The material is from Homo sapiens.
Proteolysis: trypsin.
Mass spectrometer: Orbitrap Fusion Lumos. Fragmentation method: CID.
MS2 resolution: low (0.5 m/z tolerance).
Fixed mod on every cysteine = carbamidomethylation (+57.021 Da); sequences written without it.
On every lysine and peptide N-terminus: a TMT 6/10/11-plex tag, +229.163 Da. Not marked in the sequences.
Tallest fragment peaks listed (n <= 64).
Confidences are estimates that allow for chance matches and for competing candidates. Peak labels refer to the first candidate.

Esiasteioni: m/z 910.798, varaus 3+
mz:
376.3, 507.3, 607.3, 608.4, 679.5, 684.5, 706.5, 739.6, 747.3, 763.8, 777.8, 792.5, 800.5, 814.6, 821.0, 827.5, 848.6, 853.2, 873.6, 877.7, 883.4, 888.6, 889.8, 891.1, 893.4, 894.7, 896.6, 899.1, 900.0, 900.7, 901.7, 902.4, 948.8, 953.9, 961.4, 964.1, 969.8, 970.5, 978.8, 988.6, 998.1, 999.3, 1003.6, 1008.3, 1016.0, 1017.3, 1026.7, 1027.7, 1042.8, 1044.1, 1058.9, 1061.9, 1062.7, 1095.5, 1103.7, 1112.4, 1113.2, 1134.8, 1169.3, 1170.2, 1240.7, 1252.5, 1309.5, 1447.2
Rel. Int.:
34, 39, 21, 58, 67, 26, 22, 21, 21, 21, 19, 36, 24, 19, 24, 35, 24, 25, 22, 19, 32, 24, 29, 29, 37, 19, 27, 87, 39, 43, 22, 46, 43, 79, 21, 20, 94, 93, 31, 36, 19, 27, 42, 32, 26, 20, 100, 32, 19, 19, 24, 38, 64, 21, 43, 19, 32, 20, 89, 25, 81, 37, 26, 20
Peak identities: {"376.3": "y1 +K", "507.3": "y2 +M", "608.4": "y3 +T", "679.5": "y4 +A", "792.5": "y5 +I", "814.6": "b6", "1252.5": "b9 +DCY", "1309.5": "b10 +G", "777.8": "b12^2 +PF", "821.0": "b13^2 +S", "969.8": "b16^2 +GQL", "1026.7": "b17^2 +I", "1061.9": "b18^2 +A", "1112.4": "b19^2 +T", "888.6": "y6-NH3", "1103.7": "b19-H2O^2", "1169.3": "b20-H2O^2"}
Peptide matches: {"GESPLTDCYGPFSGQLIATMK": 0.99}
Modifications: only the fixed ones | Calculated mass: 2729.3810 Da | Intensity explained: 33% | Backbone bonds with an ion: 10 of 20 | Source protein: Elongation factor-like GTPase 1 (EFL1, Q7Z2Z2) | Position in protein: 946-966 | Residues the ladder does not order: G1-T6, D7-Y9, P11-F12, G14-L16